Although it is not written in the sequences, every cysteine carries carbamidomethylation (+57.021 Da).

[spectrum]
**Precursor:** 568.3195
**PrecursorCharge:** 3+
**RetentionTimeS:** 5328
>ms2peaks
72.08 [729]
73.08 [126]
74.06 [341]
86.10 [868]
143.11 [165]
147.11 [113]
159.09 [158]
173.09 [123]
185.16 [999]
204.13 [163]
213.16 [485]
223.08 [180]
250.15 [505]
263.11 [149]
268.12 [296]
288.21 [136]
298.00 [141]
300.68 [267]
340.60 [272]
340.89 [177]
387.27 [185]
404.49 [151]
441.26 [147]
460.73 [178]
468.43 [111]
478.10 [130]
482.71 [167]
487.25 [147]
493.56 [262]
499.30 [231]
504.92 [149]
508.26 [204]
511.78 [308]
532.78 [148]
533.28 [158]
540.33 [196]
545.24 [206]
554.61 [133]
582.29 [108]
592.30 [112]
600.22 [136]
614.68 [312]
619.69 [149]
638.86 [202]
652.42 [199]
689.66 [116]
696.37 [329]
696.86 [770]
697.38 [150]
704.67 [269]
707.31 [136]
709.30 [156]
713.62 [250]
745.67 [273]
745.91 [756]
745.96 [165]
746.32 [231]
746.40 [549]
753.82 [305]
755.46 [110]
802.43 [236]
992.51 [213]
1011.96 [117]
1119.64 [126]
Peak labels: none
Sequence: no peptide assigned

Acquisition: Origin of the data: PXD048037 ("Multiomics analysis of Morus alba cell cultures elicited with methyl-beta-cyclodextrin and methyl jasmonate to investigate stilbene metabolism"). Organism: Morus alba. Recorded for this sample: material: suspension culture cells; extract: total protein, phenol extraction, tryptic digest. Protein cleavage by trypsin. MS2 spectra: CID, acquired on 6550 iFunnel Q-TOF LC/MS.